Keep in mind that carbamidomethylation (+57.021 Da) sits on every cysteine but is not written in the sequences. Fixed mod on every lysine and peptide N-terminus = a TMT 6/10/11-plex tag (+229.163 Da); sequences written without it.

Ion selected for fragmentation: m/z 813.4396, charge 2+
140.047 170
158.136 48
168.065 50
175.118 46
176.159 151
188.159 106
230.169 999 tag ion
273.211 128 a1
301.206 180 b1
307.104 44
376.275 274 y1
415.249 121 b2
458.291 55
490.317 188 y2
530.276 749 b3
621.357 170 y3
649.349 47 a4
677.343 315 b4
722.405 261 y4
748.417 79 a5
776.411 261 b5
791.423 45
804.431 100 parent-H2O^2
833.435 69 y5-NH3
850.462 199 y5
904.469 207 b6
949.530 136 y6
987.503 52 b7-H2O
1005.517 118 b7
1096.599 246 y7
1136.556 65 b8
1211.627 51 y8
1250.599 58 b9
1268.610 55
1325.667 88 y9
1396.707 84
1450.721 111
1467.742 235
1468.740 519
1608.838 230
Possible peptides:
1. ANDFVQTMNK, probability 99%
Chemical formula: C65[13C]8H118N16[15N]2O21S | Monoisotopic mass: 1624.8649 Da | Precursor mass error: -0.1 ppm | Neutral mass: 1624.865 Da | Residues whose order the peaks leave open: none

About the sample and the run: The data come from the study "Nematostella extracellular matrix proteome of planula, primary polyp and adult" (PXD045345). The sample was sourced from Nematostella vectensis. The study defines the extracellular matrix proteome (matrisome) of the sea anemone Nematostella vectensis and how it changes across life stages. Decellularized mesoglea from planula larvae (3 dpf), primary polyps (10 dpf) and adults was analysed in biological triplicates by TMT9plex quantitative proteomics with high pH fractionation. Sample conditions: material: decellularized mesoglea (extracellular matrix). The protein sample was treated with trypsin for digestion. Source instrument: Q Exactive.